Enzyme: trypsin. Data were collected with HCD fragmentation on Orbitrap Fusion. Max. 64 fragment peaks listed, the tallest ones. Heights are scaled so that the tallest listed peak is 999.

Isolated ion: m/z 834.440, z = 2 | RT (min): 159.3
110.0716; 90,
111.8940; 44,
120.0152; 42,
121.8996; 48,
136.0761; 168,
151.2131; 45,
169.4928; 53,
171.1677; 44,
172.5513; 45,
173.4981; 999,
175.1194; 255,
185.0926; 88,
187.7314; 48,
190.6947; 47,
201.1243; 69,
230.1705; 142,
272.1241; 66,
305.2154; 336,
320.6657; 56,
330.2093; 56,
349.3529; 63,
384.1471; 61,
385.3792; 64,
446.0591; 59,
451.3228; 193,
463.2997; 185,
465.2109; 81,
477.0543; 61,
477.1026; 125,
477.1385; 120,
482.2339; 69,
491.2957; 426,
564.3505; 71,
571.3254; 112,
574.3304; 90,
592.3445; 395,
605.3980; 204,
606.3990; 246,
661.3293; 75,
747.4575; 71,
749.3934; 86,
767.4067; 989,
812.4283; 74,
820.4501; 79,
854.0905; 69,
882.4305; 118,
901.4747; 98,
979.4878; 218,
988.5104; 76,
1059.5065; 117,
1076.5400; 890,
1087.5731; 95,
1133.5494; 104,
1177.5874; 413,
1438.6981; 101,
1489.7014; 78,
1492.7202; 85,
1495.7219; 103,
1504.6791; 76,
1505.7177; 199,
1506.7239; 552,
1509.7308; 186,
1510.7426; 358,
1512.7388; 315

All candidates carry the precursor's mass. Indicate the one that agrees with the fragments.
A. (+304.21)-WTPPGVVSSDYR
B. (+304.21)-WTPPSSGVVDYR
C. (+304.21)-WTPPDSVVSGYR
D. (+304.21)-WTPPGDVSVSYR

It's C: (+304.21)-WTPPDSVVSGYR.

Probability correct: 99%
Assignments: Y immonium = 136.0761, y1 = 175.1194, intact tag = 305.2154, a1 = 463.2997, y4-NH3 = 465.2109, y4 = 482.2339, b1 = 491.2957, a2 = 564.3505, b2-H2O = 574.3304, b2 = 592.3445, y7-H2O = 749.3934, y7 = 767.4067, y8 = 882.4305, b5 = 901.4747, y9 = 979.4878, b6 = 988.5104, y10-NH3 = 1059.5065, y10 = 1076.5400, b7 = 1087.5731, y11 = 1177.5874